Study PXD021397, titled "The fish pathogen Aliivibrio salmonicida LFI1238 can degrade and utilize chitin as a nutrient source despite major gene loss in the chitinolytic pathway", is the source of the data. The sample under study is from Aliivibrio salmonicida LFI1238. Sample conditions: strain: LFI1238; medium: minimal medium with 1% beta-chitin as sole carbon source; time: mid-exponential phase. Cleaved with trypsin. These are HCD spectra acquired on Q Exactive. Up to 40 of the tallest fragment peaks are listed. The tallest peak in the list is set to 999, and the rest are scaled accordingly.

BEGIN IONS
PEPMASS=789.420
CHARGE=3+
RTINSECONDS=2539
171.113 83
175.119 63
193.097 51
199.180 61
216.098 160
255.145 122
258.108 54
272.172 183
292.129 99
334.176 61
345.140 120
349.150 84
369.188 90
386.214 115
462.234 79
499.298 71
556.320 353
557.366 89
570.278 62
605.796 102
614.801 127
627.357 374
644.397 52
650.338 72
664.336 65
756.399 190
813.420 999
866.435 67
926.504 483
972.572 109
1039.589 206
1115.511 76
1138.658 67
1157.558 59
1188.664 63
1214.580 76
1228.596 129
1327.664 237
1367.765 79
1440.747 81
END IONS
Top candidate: IGYQLDATHGTAVILGEAGINPR
Assignment confidence: 0.99
Modifications: none; Molecular formula: C104H168N30O33; Monoisotopic mass: 2365.2390 Da; Bond coverage: 16 of 22; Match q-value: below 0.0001; From protein: Carbamoyl phosphate synthase large chain (carB, B6END0); Residues: 966-988; Organism: Aliivibrio salmonicida
Peak labels: 813.420 -> y8, 926.504 -> y9, 627.357 -> y6, 556.320 -> y5, 1327.664 -> b13, 1039.589 -> y10, 756.399 -> y7, 272.172 -> y2, 1228.596 -> b12, 614.801 -> b12^2, 255.145 -> y2-17, 386.214 -> y3, 605.796 -> b12-18^2, 292.129 -> int(YQ), 369.188 -> y3-17, 349.150 -> int(GYQ), 171.113 -> b2, 1440.747 -> b14, 462.234 -> b4, 1367.765 -> y14, 499.298 -> y4, 1138.658 -> y11, 664.336 -> b13^2, 175.119 -> y1, 570.278 -> b11-18^2, 334.176 -> b3, 1157.558 -> b11, 258.108 -> int(GEA)
Probably co-isolated: SQEFISQLSPLVTK, charge 2, m/z 788.93; its peaks: 216.098 -> b2, 345.140 -> b3, 557.366 -> y5, 644.397 -> y6, 972.572 -> y9